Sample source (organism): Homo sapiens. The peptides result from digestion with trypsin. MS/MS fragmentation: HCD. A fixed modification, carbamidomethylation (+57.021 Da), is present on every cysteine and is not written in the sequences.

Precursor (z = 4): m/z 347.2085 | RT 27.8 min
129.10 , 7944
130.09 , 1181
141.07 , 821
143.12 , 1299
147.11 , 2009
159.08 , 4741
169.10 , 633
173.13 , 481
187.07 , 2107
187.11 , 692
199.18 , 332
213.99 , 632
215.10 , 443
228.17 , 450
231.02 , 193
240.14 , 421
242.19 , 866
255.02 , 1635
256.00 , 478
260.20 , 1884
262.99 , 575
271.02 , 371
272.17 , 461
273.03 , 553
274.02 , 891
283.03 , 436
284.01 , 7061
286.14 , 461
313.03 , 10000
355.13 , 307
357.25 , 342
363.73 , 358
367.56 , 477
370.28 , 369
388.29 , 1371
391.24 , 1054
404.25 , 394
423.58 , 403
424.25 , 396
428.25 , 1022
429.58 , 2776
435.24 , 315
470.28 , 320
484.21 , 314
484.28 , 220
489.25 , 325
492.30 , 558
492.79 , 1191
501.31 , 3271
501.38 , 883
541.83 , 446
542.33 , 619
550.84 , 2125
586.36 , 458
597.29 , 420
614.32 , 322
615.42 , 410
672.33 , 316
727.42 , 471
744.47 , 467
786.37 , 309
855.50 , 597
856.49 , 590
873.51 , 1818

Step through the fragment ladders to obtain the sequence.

The precursor m/z of 347.2085 at charge 4+ translates to a neutral mass of 1384.805 Da.

Starting from water plus a proton (19.018), the y series reads from the C-terminus:
y1 147.11: +128.09 = K
y2 260.20: +113.09 = L/I
y3 388.29: +128.09 = K
y4 501.38: +113.09 = L/I
y5 615.42: +114.04 = N
y6 744.47: +129.05 = E
y7 873.51: +129.04 = E
Difference between MH+ and the last y ion: 512.30 = an unread stretch

b series, N-terminal residue first, counted from a proton (1.007):
b2 215.10: +214.09 = possibly D + V
b3 286.14: +71.04 = A

Across the two ladders, b 286.14 to the complement of y 873.51: 227.17 = possibly K + V

From these steps alone: {214.09}A{227.17}EENLKLK. Read L as L or I.

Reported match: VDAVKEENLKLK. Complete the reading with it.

Gap 214.09 -> VD (214.095)
Gap 227.17 -> VK (227.163)
Peptide mass: 1384.793 Da (calculated).

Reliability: confident, 99%
Matched peaks:
y1-H2O	129.10
y1-NH3	130.09
y1	147.11
a2	187.11
b2	215.10
y2-H2O	242.19
y2	260.20
b3	286.14
y6-H2O++	363.73
y9+++	367.56
y3-H2O	370.28
y3	388.29
y10+++	391.24
y7-H2O++	428.25
y11+++	429.58
y8-H2O++	492.30
y8-NH3++	492.79
y8++	501.31
y4	501.38
y9-NH3++	542.33
y9++	550.84
y10++	586.36
y5	615.42
y6	744.47
y7-H2O	855.50
y7-NH3	856.49
y7	873.51